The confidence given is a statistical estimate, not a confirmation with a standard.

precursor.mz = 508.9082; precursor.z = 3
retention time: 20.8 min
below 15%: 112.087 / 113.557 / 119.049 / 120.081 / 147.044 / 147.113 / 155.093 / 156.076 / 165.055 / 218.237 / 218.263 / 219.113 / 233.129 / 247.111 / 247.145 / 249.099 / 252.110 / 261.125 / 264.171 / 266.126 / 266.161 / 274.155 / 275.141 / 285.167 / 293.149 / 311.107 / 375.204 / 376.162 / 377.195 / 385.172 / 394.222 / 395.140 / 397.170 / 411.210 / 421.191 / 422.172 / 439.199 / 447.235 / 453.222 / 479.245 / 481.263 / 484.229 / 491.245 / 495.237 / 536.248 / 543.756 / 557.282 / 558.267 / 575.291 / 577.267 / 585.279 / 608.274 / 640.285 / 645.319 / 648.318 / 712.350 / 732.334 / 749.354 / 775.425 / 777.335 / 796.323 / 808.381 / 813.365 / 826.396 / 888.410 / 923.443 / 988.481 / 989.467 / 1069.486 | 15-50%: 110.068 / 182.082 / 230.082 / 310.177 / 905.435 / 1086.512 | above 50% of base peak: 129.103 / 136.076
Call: KYM(+15.99)PYNHQHKY
Posterior probability: 0.99
Formula: C70H97N19O18S; Calculated monoisotopic mass: 1523.6980 Da; Precursor error: +3.1 ppm; Matched intensity: 38%; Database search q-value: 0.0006; Source protein: Acyl-CoA (8-3)-desaturase (FADS1, O60427); Location: 255-265; Protein's organism: Homo sapiens; Precursor neutral mass: 1523.703 Da
Ions assigned: 182.08: y1, 310.18: y2, 447.24: y3, 575.29: y4, 712.35: y5, 826.40: y6, 989.47: y7, 495.24: y7++, 1086.51: y8, 543.76: y8++, 439.20: b3, 536.25: b4, 813.37: b6, 608.27: b9++, 293.15: y2-NH3, 557.28: y4-H2O, 558.27: y4-NH3, 1069.49: y8-NH3, 274.16: b2-H2O, 275.14: b2-NH3, 375.20: b3-CH4SO, 421.19: b3-H2O, 422.17: b3-NH3, 796.32: b6-NH3, 264.17: a2, 411.21: a3, 394.22: internal-QHK, 640.29: internal-PYNHQ, 136.08: Imm-Y

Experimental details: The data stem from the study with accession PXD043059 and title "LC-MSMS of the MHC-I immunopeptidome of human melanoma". Organism: Homo sapiens. Experimental condition: extract: MHC class I immunoprecipitated peptides. The peptides went into the measurement without being digested by a protease. What were the spectra measured on? orbitrap.